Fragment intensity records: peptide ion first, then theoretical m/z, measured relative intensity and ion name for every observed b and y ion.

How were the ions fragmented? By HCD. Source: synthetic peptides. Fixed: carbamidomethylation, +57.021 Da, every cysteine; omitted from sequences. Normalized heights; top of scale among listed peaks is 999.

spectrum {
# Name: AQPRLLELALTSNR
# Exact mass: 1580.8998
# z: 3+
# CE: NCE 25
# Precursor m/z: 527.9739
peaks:
ion 175.119: 9 (y1); ion 200.103: 210 (b2);
ion 239.124: 16 (y4++); ion 289.162: 18 (y2);
ion 295.666: 56 (y5++); ion 331.185: 9 (y6++);
ion 340.216: 9 (b6++); ion 376.194: 140 (y3);
ion 387.727: 12 (y7++); ion 404.737: 61 (b7++);
ion 452.248: 2 (y8++); ion 453.257: 6 (b4);
ion 461.279: 168 (b8++); ion 477.242: 474 (y4);
ion 496.798: 172 (b9++); ion 553.340: 26 (b10++);
ion 566.341: 7 (b5); ion 590.326: 374 (y5);
ion 603.864: 29 (b11++); ion 661.363: 187 (y6);
ion 679.425: 26 (b6); ion 691.909: 999 (y12++);
ion 755.939: 2 (y13++); ion 774.447: 42 (y7);
ion 808.468: 185 (b7); ion 903.489: 18 (y8);
ion 921.552: 100 (b8); ion 992.589: 169 (b9);
ion 1105.673: 11 (b10); ion 1129.658: 2 (y10)
}

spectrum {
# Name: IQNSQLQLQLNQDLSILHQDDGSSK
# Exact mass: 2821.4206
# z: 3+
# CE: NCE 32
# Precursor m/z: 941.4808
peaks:
ion 147.113: 80 (y1); ion 234.145: 105 (y2);
ion 242.150: 999 (b2); ion 321.177: 34 (y3);
ion 356.193: 234 (b3); ion 378.198: 388 (y4);
ion 437.188: 95 (y8++); ion 443.225: 261 (b4);
ion 493.225: 238 (y5); ion 571.283: 225 (b5);
ion 593.789: 41 (y11++); ion 608.252: 195 (y6);
ion 650.331: 135 (y12++); ion 684.367: 201 (b6);
ion 707.844: 21 (y13++); ion 736.311: 303 (y7);
ion 771.873: 106 (y14++); ion 812.426: 122 (b7);
ion 828.895: 222 (y15++); ion 873.370: 662 (y8);
ion 885.437: 339 (y16++); ion 925.510: 83 (b8);
ion 949.466: 308 (y17++); ion 986.454: 480 (y9);
ion 1006.008: 497 (y18++); ion 1070.037: 291 (y19++);
ion 1099.538: 231 (y10); ion 1126.579: 421 (y20++);
ion 1186.570: 385 (y11); ion 1190.609: 72 (y21++);
ion 1234.125: 166 (y22++); ion 1291.146: 299 (y23++);
ion 1299.654: 247 (y12); ion 1414.681: 192 (y13);
ion 1542.740: 61 (y14); ion 1656.782: 161 (y15)
}

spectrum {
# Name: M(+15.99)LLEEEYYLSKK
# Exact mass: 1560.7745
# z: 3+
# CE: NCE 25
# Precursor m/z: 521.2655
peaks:
ion 147.113: 45 (y1); ion 238.166: 16 (y4++);
ion 261.127: 158 (b2); ion 275.208: 28 (y2);
ion 319.697: 146 (y5++); ion 362.240: 176 (y3);
ion 374.211: 114 (b3); ion 401.229: 186 (y6++);
ion 465.750: 76 (y7++); ion 475.324: 326 (y4);
ion 503.253: 59 (b4); ion 530.271: 114 (y8++);
ion 594.793: 371 (y9++); ion 632.296: 65 (b5);
ion 638.387: 379 (y5); ion 651.335: 999 (y10++);
ion 707.877: 234 (y11++); ion 761.339: 152 (b6);
ion 801.451: 148 (y6); ion 924.402: 80 (b7);
ion 930.493: 36 (y7); ion 1059.536: 76 (y8);
ion 1087.465: 12 (b8); ion 1188.578: 14 (y9)
}

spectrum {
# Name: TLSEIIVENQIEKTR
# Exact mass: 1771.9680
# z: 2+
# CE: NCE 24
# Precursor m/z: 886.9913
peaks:
ion 175.119: 116 (y1); ion 215.139: 202 (b2);
ion 276.167: 152 (y2); ion 302.171: 103 (b3);
ion 404.262: 192 (y3); ion 431.214: 377 (b4);
ion 533.304: 182 (y4); ion 544.298: 509 (b5);
ion 558.804: 54 (y9++); ion 615.346: 147 (y10++);
ion 646.388: 124 (y5); ion 657.382: 254 (b6);
ion 671.888: 253 (y11++); ion 736.409: 146 (y12++);
ion 756.450: 105 (b7); ion 774.447: 89 (y6);
ion 779.925: 911 (y13++); ion 836.467: 79 (y14++);
ion 885.493: 67 (b8); ion 888.490: 497 (y7);
ion 999.536: 44 (b9); ion 1017.532: 780 (y8);
ion 1116.601: 999 (y9); ion 1127.594: 58 (b10);
ion 1229.685: 851 (y10); ion 1240.678: 44 (b11);
ion 1342.769: 190 (y11); ion 1369.721: 63 (b12);
ion 1471.812: 51 (y12); ion 1558.844: 126 (y13);
ion 1598.864: 35 (b14)
}

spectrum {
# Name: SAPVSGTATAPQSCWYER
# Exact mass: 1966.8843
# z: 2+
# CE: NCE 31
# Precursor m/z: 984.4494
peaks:
ion 159.076: 16 (b2); ion 175.119: 59 (y1);
ion 256.129: 160 (b3); ion 304.162: 38 (y2);
ion 355.198: 57 (b4); ion 442.230: 99 (b5);
ion 467.225: 54 (y3); ion 499.251: 18 (b6);
ion 598.761: 9 (y9++); ion 600.299: 31 (b7);
ion 653.304: 110 (y4); ion 671.336: 27 (b8);
ion 772.384: 23 (b9); ion 813.335: 45 (y5);
ion 843.421: 22 (b10); ion 900.367: 67 (y6);
ion 905.415: 209 (y16++); ion 1028.425: 26 (y7);
ion 1125.478: 999 (y8); ion 1196.515: 303 (y9);
ion 1297.563: 317 (y10); ion 1368.600: 182 (y11);
ion 1469.648: 71 (y12); ion 1526.669: 113 (y13);
ion 1613.701: 99 (y14); ion 1712.770: 6 (y15)
}

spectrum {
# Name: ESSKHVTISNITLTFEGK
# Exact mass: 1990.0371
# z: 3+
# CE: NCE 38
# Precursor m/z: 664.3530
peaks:
ion 147.113: 620 (y1); ion 204.134: 837 (y2);
ion 217.082: 80 (b2); ion 285.138: 370 (b5++);
ion 333.177: 478 (y3); ion 385.196: 65 (b7++);
ion 398.216: 134 (y7++); ion 432.209: 117 (b4);
ion 480.245: 741 (y4); ion 485.254: 66 (b9++);
ion 542.275: 77 (b10++); ion 569.268: 59 (b5);
ion 581.293: 999 (y5); ion 668.336: 325 (b6);
ion 694.377: 539 (y6); ion 769.384: 233 (b7);
ion 795.425: 865 (y7); ion 882.468: 182 (b8);
ion 908.509: 102 (y8); ion 969.500: 103 (b9);
ion 1083.543: 133 (b10); ion 1109.584: 119 (y10)
}

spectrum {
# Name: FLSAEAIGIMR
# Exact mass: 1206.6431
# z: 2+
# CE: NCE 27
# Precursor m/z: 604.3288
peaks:
ion 175.119: 23 (y1); ion 261.160: 290 (b2);
ion 306.159: 44 (y2); ion 348.192: 76 (b3);
ion 395.218: 7 (y7++); ion 419.243: 32 (y3);
ion 430.737: 3 (y8++); ion 474.253: 10 (y9++);
ion 476.265: 220 (y4); ion 530.795: 19 (y10++);
ion 548.271: 20 (b5); ion 589.349: 136 (y5);
ion 619.309: 36 (b6); ion 660.386: 209 (y6);
ion 732.393: 11 (b7); ion 789.414: 213 (b8);
ion 789.429: 213 (y7); ion 860.466: 172 (y8);
ion 902.498: 3 (b9); ion 947.498: 999 (y9);
ion 1060.582: 41 (y10)
}

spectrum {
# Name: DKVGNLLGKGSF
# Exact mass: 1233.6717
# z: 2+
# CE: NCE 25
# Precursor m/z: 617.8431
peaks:
ion 166.086: 249 (y1); ion 244.129: 515 (b2);
ion 253.118: 85 (y2); ion 310.140: 79 (y3);
ion 343.198: 427 (b3); ion 400.219: 75 (b4);
ion 438.235: 124 (y4); ion 463.277: 41 (b9++);
ion 491.788: 90 (b10++); ion 495.256: 518 (y5);
ion 514.262: 89 (b5); ion 535.304: 378 (b11++);
ion 560.330: 488 (y11++); ion 608.340: 436 (y6);
ion 627.346: 207 (b6); ion 721.424: 218 (y7);
ion 740.430: 343 (b7); ion 797.452: 77 (b8);
ion 835.467: 144 (y8); ion 892.489: 999 (y9);
ion 925.547: 216 (b9); ion 982.568: 95 (b10);
ion 991.557: 769 (y10); ion 1069.600: 45 (b11)
}

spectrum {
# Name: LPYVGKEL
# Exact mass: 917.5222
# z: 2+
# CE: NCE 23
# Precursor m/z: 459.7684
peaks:
ion 132.102: 32 (y1); ion 211.144: 98 (b2);
ion 261.145: 4 (y2); ion 354.700: 53 (y6++);
ion 374.207: 36 (b3); ion 389.239: 7 (y3);
ion 394.221: 49 (b7++); ion 403.226: 999 (y7++);
ion 446.261: 103 (y4); ion 473.276: 27 (b4);
ion 530.297: 5 (b5); ion 545.329: 109 (y5);
ion 658.392: 16 (b6); ion 708.393: 235 (y6);
ion 787.435: 24 (b7); ion 805.445: 159 (y7)
}

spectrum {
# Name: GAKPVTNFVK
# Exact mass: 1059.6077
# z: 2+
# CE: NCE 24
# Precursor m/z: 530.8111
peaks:
ion 147.113: 88 (y1); ion 246.181: 10 (y2);
ion 257.161: 70 (b3); ion 354.214: 9 (b4);
ion 402.734: 36 (y7++); ion 408.224: 11 (b8++);
ion 453.282: 7 (b5); ion 466.782: 213 (y8++);
ion 608.340: 14 (y5); ion 668.373: 14 (b7);
ion 707.409: 25 (y6); ion 804.461: 999 (y7);
ion 815.441: 44 (b8); ion 914.509: 58 (b9)
}

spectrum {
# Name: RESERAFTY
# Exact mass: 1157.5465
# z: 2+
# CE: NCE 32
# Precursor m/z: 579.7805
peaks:
ion 182.081: 757 (y1); ion 283.129: 999 (y2);
ion 286.151: 225 (b2); ion 329.667: 761 (b5++);
ion 365.186: 234 (b6++); ion 373.183: 91 (b3);
ion 438.720: 327 (b7++); ion 489.244: 704 (b8++);
ion 501.234: 25 (y4); ion 502.226: 446 (b4);
ion 657.336: 379 (y5); ion 658.327: 100 (b5);
ion 729.364: 16 (b6); ion 786.378: 78 (y6);
ion 873.410: 461 (y7); ion 1002.453: 461 (y8)
}